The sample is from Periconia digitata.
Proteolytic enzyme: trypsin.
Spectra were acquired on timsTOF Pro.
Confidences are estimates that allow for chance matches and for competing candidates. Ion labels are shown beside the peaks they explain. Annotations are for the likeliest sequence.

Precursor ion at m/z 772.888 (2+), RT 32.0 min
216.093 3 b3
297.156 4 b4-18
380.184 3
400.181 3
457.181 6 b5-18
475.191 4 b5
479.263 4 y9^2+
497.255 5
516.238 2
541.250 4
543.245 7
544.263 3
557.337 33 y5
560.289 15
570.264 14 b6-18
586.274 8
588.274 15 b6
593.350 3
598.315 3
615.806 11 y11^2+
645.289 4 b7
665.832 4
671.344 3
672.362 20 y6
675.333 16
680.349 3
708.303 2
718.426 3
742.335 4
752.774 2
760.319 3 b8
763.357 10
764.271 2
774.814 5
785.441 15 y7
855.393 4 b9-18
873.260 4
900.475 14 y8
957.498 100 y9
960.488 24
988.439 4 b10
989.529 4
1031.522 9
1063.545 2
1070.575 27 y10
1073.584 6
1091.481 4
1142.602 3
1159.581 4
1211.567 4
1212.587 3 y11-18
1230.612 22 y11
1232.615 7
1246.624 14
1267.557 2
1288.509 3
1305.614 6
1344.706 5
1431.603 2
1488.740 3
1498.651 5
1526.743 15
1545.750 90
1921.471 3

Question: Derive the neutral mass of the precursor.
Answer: Take the m/z, subtract 1.00728, multiply what remains by 2, and you get 1543.761 Da.

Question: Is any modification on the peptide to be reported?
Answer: Yes (carbamidomethylation on C5).

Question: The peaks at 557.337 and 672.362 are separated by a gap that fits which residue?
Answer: A residue mass of 115.027, that of aspartate (D), matches the observed gap of 115.025.

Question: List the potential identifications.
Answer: GGTVC[Carbamidomethyl]IGDIDPTALR
Match confidence: very strong
Competing matches: none
Apparently also in the isolation window: DAISQAWVDGQSLR/2 at m/z 773.38, with 586.274 is b6, 675.333 is y6, 960.488 is y8, 1031.522 is y9, 1159.581 is y10